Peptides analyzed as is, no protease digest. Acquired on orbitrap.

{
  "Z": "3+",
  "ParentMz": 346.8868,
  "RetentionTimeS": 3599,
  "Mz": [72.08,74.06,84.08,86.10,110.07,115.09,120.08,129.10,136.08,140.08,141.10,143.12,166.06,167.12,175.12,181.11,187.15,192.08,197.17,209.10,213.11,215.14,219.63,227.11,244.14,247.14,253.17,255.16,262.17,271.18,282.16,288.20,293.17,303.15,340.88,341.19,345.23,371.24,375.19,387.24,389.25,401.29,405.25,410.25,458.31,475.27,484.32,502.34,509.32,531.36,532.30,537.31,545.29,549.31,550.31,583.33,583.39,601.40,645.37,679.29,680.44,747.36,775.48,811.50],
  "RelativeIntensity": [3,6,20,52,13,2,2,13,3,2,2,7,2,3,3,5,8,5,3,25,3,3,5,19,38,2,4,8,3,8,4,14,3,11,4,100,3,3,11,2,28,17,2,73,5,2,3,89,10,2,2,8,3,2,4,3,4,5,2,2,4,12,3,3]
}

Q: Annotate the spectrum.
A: {"288.20": "y2 +RL", "401.29": "y3 +L", "502.34": "y4 +T", "601.40": "y5 +V", "244.14": "b2 +SR", "341.19": "b3 +P", "219.63": "b4^2+ +P", "537.31": "b5 +V", "271.18": "y2-NH3", "484.32": "y4-H2O", "583.39": "y5-H2O", "680.44": "y6-H2O", "389.25": "y7-H2O^2+", "227.11": "b2-NH3", "509.32": "a5", "340.88": "precursor-H2O^3+", "187.15": "int. TL-CO", "215.14": "int. TL", "371.24": "int. TLR", "72.08": "imm(V)", "74.06": "imm(T)", "86.10": "imm(L/I)"}

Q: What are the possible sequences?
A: SRPPVTLRL
Confidence: 99%

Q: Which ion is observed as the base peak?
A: m/z 341.19 is due to b3, that is, the first 3 residues (SRP), charge 1+.

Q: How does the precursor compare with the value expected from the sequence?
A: The theoretical value, m/z 346.8855, yields a relative error of +3.9 ppm.

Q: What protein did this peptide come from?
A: Poly(rC)-binding protein 1 (PCBP1, Q15365), residues 94 to 102; it is shared, with other genes numbering 2.

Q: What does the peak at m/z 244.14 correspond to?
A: Ion: b2. m/z: 244.14. Corresponds to the first 2 residues (SR), charge 1+.